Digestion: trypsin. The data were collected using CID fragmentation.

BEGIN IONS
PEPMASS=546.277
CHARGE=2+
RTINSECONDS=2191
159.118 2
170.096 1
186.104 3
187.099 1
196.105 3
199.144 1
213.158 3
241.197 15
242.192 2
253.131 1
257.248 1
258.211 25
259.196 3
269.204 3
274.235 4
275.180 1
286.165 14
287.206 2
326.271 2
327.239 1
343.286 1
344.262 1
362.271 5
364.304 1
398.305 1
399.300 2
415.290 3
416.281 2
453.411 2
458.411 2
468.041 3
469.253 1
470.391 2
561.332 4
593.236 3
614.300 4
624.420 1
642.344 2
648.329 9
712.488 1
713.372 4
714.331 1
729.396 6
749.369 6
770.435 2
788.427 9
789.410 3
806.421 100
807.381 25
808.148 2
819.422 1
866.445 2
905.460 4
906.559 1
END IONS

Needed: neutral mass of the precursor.
The expression (m/z − 1.00728) × 2 evaluates to 1090.539 Da.

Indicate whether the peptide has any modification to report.
Negative.

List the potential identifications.
1. WVGTSQASQK, probability 99%

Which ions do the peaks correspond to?
y2 = 275.180, b2 = 286.165, y6 = 648.329, y7 = 749.369, y8-H2O = 788.427, y8-NH3 = 789.410, y8 = 806.421, y9 = 905.460